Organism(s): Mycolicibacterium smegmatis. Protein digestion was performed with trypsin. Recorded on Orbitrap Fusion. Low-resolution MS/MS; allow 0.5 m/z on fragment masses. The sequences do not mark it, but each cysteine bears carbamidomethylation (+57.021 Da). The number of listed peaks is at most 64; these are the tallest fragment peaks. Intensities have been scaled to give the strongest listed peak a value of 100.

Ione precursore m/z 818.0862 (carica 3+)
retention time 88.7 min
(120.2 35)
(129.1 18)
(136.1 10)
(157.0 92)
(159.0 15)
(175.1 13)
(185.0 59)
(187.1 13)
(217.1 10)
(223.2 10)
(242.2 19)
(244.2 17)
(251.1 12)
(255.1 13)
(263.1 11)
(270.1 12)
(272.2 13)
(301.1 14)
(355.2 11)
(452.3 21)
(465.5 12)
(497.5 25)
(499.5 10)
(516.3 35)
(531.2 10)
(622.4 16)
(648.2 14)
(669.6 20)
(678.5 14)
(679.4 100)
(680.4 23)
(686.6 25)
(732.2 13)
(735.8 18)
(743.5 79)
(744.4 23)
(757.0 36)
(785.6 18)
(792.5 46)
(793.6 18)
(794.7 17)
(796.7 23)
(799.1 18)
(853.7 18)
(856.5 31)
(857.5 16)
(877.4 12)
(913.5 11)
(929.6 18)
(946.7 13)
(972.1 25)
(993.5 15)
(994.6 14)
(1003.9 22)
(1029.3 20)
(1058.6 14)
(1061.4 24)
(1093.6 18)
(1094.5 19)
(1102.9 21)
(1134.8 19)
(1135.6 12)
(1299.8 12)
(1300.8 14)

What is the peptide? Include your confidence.
ALFDGGWDKVGLAEHLGGIPM(ox)PR
Reliability: very high

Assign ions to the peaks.
120.2,immonium F
157.0,a2 or y1-H2O
159.0,immonium W
175.1,y1
185.0,b2
255.1,y2-NH3
272.2,y2
497.5,y9++
516.3,y4
531.2,y15+++
669.6,y19+++
686.6,y6
732.2,y14++
743.5,y7
744.4,y7 isotope
757.0,y21+++
799.1,b15++
853.7,y16++
856.5,y8
857.5,y8 isotope
946.7,y17++
993.5,y9
1003.9,y19++
1061.4,y20++
1134.8,y21++

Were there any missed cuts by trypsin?
1, after K9.